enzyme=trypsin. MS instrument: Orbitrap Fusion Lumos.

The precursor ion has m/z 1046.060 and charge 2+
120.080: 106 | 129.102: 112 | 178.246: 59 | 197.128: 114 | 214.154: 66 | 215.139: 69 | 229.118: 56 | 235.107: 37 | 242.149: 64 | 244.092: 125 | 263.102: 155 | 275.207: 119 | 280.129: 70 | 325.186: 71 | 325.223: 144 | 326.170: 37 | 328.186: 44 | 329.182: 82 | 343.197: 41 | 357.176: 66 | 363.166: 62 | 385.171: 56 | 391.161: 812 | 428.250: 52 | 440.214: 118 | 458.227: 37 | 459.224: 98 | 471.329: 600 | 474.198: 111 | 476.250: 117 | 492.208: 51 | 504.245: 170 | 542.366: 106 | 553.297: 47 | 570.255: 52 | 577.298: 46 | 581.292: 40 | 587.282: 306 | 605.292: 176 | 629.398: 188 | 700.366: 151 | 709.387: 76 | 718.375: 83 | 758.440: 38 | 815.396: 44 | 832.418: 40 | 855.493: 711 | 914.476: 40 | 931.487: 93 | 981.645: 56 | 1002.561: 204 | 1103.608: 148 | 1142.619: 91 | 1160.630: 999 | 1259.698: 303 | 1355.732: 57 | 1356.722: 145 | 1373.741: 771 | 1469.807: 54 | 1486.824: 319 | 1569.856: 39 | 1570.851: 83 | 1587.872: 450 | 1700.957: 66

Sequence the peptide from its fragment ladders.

The neutral mass calculated from the precursor m/z 1046.060 and charge 2+ is 2090.105 Da.

From a start of water plus a proton (19.018), the y ions read from the C-terminal end:
y2 275.207: +256.189 = perhaps K + K
y4 471.329: +196.122 = tentatively P + V, order unknown
y5 542.366: +71.037 = A
y6 629.398: +87.032 = S
y7 758.440: +129.042 = E
y8 855.493: +97.053 = P
y9 1002.561: +147.068 = F
y10 1103.608: +101.047 = T
y11 1160.630: +57.022 = G
y12 1259.698: +99.068 = V
y13 1373.741: +114.043 = N
y14 1486.824: +113.083 = L/I
y15 1587.872: +101.048 = T
y16 1700.957: +113.085 = L/I
Between the last y ion and the whole peptide (MH+): 390.16 = an unresolved gap

We read the b series from the N-terminus, starting from a proton (1.007):
b2 263.102: +262.095 = tentatively D + F, or M + M, order unknown
b3 391.161: +128.059 = Q
b4 504.245: +113.084 = L/I
b5 605.292: +101.047 = T
b6 718.375: +113.083 = L/I
b7 832.418: +114.043 = N
b8 931.487: +99.069 = V

The steps fix <gap 262.095>QLTLNVGTFPESA<gap 196.122><gap 256.189>, where a mass stands for residues that they leave open. L = Leu or Ile.

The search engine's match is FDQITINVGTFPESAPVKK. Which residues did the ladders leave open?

- FD: calculated 262.095, observed 262.095
- PV: calculated 196.121, observed 196.122
- KK: calculated 256.190, observed 256.189
The peptide's calculated mass is 2090.105 Da.

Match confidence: 99%
Fragment ions: 275.207 = y2, 471.329 = y4, 542.366 = y5, 629.398 = y6, 758.440 = y7, 855.493 = y8, 1002.561 = y9, 1103.608 = y10, 1160.630 = y11, 1259.698 = y12, 1373.741 = y13, 1486.824 = y14, 1587.872 = y15, 1700.957 = y16, 263.102 = b2, 391.161 = b3, 504.245 = b4, 605.292 = b5, 718.375 = b6, 832.418 = b7, 931.487 = b8, 129.102 = y1-H2O, 1142.619 = y11-H2O, 1355.732 = y13-H2O, 1356.722 = y13-NH3, 1469.807 = y14-NH3, 1569.856 = y15-H2O, 1570.851 = y15-NH3, 587.282 = b5-H2O, 700.366 = b6-H2O, 815.396 = b7-NH3, 235.107 = a2, 363.166 = a3, 476.250 = a4, 577.298 = a5, 197.128 = int. PV, 214.154 = int. QI-CO, 215.139 = int. IT, 242.149 = int. QI, 244.092 = int. DQ, 325.186 = int. QIT-H2O, 325.223 = int. PVK, 329.182 = int. TIN, 343.197 = int. QIT, 357.176 = int. DQI, 385.171 = int. PESA, 428.250 = int. TINV, 458.227 = int. DQIT, 581.292 = int. PESAPV, 120.080 = F immonium